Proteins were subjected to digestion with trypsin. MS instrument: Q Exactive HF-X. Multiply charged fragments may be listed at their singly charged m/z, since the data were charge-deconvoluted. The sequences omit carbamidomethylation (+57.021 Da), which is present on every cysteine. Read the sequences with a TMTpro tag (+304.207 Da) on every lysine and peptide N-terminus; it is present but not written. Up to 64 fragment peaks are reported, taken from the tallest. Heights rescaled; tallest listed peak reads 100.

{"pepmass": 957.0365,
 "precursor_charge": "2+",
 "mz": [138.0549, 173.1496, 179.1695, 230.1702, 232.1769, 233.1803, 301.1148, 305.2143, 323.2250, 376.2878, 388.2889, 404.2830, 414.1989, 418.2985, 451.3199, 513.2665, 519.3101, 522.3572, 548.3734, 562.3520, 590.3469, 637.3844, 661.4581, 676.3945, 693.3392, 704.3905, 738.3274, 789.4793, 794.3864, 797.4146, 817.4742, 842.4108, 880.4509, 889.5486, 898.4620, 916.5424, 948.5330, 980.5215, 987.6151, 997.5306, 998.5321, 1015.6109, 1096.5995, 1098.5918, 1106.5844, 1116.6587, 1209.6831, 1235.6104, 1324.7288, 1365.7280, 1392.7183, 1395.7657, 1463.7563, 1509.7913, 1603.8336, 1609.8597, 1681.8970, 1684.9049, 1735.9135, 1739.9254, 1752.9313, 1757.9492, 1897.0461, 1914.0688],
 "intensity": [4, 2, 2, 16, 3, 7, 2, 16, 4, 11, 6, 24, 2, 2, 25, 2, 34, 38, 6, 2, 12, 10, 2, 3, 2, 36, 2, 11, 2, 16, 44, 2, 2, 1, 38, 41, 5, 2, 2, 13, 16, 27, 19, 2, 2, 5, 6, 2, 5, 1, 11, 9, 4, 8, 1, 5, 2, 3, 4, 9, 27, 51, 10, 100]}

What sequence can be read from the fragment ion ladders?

With m/z 957.0365 and charge 2+, the precursor has a neutral mass of 1912.058 Da.

In the y series, reading runs from the C-terminus and begins at water plus a proton (19.018):
y1 451.3199: +432.3021 = K(+304.21)
y2 522.3572: +71.0373 = A
y3 637.3844: +115.0272 = D
y4 797.4146: +160.0302 = C(+57.02)
y5 898.4620: +101.0474 = T
y6 997.5306: +99.0686 = V
y7 1096.5995: +99.0689 = V
y8 1209.6831: +113.0836 = L/I
y? 1509.7913: +300.1082 = possibly H + Y, or N + W (order not shown)
Between the last y ion and the whole peptide (MH+): 403.27 = V with the terminal +304.21

b ladder as read from the N-terminus, with a proton (1.007) as the base:
b1 404.2830: +403.2757 = V with the terminal +304.21
b2 519.3101: +115.0271 = D
b3 590.3469: +71.0368 = A
b4 704.3905: +114.0436 = N
b5 817.4742: +113.0837 = L/I
b6 916.5424: +99.0682 = V
b7 1015.6109: +99.0685 = V
b8 1116.6587: +101.0478 = T

The matched peptide is VDANIVVTCDAK, calculated mass 1912.058 Da. The ladders do not distinguish L from I.

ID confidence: near certain
Identified fragments: 301.1148 -> DAN internal, 305.2143 -> cleaved tag, 376.2878 -> a1, 404.2830 -> b1, 414.1989 -> DANI internal, 451.3199 -> y1, 519.3101 -> b2, 522.3572 -> y2, 562.3520 -> a3, 590.3469 -> b3, 637.3844 -> y3, 676.3945 -> a4, 704.3905 -> b4, 789.4793 -> a5, 797.4146 -> y4, 817.4742 -> b5, 880.4509 -> y5-H2O, 898.4620 -> y5, 916.5424 -> b6, 987.6151 -> a7, 997.5306 -> y6, 998.5321 -> y6 iso1, 1015.6109 -> b7, 1096.5995 -> y7, 1116.6587 -> b8, 1209.6831 -> y8, 1509.7913 -> y11